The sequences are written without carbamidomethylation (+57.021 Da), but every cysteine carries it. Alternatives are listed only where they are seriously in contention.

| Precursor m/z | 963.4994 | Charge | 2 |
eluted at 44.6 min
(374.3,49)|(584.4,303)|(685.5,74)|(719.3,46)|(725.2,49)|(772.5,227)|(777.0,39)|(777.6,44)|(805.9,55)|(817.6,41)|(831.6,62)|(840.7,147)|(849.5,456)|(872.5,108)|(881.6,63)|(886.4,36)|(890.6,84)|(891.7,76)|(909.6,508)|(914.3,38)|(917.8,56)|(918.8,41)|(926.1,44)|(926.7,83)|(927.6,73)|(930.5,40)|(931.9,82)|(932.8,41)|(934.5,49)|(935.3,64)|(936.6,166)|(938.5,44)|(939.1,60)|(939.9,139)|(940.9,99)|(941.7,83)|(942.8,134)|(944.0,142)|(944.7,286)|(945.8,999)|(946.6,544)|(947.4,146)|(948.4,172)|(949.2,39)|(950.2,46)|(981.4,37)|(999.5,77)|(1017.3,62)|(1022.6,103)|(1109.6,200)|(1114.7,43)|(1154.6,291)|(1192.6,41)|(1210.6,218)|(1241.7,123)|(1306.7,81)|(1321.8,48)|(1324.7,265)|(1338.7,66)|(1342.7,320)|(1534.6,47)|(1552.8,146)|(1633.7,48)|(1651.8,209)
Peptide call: VESGSQQTSIHSTPIVQK
Estimated confidence: 99%
Modified residues: none
Chemical formula: C81H136N24O30
Theoretical neutral mass: 1924.9854 Da
Share of listed intensity explained: 48%
Species: Saccharomyces cerevisiae
Measured neutral mass: 1924.984 Da
Order not fixed by the main ion series: V1-E2, S5-Q6, P14-I15
Labelled peaks: 374.3 y3, 584.4 y5, 685.5 y6, 772.5 y7, 777.6 y14²⁺, 805.9 y15²⁺, 840.7 y16-H2O²⁺, 849.5 y16²⁺, 886.4 b9-H2O, 890.6 b17²⁺, 909.6 y8, 999.5 b10-H2O, 1022.6 y9, 1109.6 y10, 1154.6 b11, 1192.6 y11-H2O, 1210.6 y11, 1241.7 b12, 1321.8 y12-NH3, 1324.7 b13-H2O, 1338.7 y12, 1342.7 b13, 1552.8 b15, 1633.7 b16-H2O, 1651.8 b16

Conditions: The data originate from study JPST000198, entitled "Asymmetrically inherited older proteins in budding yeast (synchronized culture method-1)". Sample from Saccharomyces cerevisiae. Experimental condition: material: mother cells; treatment: alpha-factor synchronization; time: one cell cycle after G1 release; fraction: fraction 16. Digestion: trypsin. Note that the instrument was LTQ Orbitrap. MS2 resolution: low (0.5 m/z tolerance).